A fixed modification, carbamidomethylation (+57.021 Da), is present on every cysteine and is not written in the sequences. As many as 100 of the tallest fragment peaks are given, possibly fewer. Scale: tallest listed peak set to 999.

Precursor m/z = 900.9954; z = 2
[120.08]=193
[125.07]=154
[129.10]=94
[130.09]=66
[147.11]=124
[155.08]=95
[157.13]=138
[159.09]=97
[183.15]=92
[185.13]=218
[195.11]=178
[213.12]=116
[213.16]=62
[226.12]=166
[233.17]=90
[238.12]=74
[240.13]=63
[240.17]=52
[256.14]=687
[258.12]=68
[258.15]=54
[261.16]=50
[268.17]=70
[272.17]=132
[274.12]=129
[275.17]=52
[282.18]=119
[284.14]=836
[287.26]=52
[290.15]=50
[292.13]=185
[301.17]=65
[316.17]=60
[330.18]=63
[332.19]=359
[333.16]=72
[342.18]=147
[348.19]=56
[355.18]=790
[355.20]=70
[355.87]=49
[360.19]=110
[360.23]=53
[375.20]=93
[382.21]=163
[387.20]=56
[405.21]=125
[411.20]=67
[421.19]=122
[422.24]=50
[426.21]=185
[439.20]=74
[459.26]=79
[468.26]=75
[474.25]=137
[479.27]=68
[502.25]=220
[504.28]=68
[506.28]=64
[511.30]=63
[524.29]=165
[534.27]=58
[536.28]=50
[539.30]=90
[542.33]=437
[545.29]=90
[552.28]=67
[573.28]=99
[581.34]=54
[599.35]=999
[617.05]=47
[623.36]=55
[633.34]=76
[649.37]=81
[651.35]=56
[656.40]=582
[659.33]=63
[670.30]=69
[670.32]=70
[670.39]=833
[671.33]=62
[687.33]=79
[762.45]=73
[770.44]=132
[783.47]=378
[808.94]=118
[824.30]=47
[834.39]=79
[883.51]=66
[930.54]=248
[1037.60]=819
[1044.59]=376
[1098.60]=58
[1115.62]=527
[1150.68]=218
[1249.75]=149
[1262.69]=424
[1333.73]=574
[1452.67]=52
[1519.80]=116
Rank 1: ALPWAFANFIAGPIGQK
ID confidence: confident
Also possible: none in contention
Mods: none | Theoretical neutral mass: 1799.9723 Da | Mass error: +2.2 ppm | Explained intensity: 50% | Cleavages seen: 14 of 16 | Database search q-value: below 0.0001
Interpreted peaks:
- 120.08: F immonium
- 129.10: y1-H2O
- 130.09: y1-NH3
- 147.11: y1
- 157.13: a2
- 159.09: W immonium
- 185.13: b2
- 226.12: AGP internal
- 258.15: y2-NH3
- 268.17: GPI internal
- 275.17: y2
- 282.18: b3
- 290.15: AFA internal
- 332.19: y3
- 333.16: FAN internal
- 355.18: PWA internal
- 375.20: NFI internal
- 468.26: b4
- 502.25: PWAF internal
- 539.30: b5
- 542.33: y5
- 573.28: PWAFA internal
- 599.35: y6
- 670.39: y7
- 687.33: PWAFAN internal
- 783.47: y8
- 808.94: y15²⁺
- 930.54: y9
- 1044.59: y10
- 1098.60: y11-NH3
- 1115.62: y11
- 1262.69: y12
- 1333.73: y13
- 1519.80: y14
Apparently also in the isolation window: FGSFIVLPGINPGLLEK/2 at m/z 901.01, with b3 292.13, b4 439.20, b5 552.28, b6 651.35, y6 656.40, y7 770.44, y10 1037.60, y11 1150.68, y12 1249.75

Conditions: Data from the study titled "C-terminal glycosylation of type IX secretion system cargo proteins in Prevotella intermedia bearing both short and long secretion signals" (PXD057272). Sample origin: Prevotella intermedia ATCC 25611 = DSM 20706. The study characterises C-terminal glycosylation and signal cleavage of type IX secretion system cargo proteins in Prevotella intermedia, which carry short or long C-terminal signal domains. Membrane and outer membrane vesicle fractions were partially deglycosylated, separated by SDS-PAGE into gel segments and analysed by LC-MS/MS; culture fluid proteins below 10 kDa were analysed to locate cleavage sites. Recorded for this sample: strain: ATCC 25611; medium: brain-heart infusion and tryptic soy broth with hemin, vitamin K and cysteine; time: 24 h growth. Proteins were digested with trypsin. Instrument | Orbitrap Fusion Lumos.